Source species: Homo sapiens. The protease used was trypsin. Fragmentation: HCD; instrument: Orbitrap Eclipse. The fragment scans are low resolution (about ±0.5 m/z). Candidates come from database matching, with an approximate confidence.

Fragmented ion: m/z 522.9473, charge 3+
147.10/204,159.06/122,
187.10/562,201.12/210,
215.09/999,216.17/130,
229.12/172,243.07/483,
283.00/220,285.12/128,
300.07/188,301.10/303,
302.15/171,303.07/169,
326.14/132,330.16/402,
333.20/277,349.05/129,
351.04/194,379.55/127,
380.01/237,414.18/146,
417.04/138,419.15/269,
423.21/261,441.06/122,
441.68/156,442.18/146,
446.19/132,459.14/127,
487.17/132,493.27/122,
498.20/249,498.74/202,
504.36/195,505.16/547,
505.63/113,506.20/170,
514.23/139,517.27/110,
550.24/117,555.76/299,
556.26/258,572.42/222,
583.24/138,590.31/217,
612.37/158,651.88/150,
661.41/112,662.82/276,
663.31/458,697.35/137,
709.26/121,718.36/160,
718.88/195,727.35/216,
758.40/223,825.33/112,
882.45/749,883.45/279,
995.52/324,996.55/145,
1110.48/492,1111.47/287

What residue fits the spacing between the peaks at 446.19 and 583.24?
Gap 137.05: histidine (H), residue mass 137.06.

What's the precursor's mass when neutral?
The calculation (m/z − 1.00728) × 3 returns 1565.820 Da.

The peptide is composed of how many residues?
Residue count: 13.

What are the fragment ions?
147.10 → y1
333.20 → y2
446.19 → y3
583.24 → y4
697.35 → y5
825.33 → y6
882.45 → y7
441.68 → y7++
995.52 → y8
498.20 → y8++
1110.48 → y9
555.76 → y9++
612.37 → y10++
663.31 → y11++
727.35 → y12++
243.07 → b2
572.42 → b5
326.14 → b3-H2O
215.09 → a2
517.27 → p-H2O+++
159.06 → W immonium
883.45 → y7 13C
996.55 → y8 13C
1111.47 → y9 13C

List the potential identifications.
LETLDLGQNHLWK
Estimated confidence: 99%